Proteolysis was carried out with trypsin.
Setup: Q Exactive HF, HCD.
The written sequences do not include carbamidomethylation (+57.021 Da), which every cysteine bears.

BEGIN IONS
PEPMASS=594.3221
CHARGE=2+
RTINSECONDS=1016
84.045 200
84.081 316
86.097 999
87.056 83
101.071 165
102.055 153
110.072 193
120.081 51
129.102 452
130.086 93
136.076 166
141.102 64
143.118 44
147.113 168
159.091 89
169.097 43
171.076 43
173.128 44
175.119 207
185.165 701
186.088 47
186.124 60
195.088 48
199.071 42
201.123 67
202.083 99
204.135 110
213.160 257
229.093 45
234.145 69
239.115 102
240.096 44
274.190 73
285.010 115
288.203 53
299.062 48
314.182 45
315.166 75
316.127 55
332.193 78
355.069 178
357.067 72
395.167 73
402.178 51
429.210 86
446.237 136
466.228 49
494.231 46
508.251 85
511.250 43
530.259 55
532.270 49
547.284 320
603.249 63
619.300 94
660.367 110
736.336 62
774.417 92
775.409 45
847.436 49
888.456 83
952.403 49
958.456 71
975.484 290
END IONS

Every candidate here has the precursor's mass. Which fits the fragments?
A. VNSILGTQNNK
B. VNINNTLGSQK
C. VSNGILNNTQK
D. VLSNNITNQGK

Best fit: D
Looking at matched b and y ions, we get 2 for A, 1 for B, 1 for C and 10 for D.

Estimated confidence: confident
What each peak is: imm. Q-17 at 84.045, imm. K-17 at 84.081, imm. L/I at 86.097, imm. N at 87.056, imm. Q at 101.071, y1-18 at 129.102, y1-17 at 130.086, y1 at 147.113, internal-LS-28 at 173.128, a2 at 185.165, internal-QG at 186.088, y2-18 at 186.124, internal-LS at 201.123, internal-SN at 202.083, y2 at 204.135, b2 at 213.160, internal-NN at 229.093, y3-18 at 314.182, y3-17 at 315.166, internal-SNN at 316.127, y3 at 332.193, y4-17 at 429.210, y4 at 446.237, b5-17 at 511.250, y5-17 at 530.259, y5 at 547.284, y6 at 660.367, y7 at 774.417, y8 at 888.456, y9-17 at 958.456, y9 at 975.484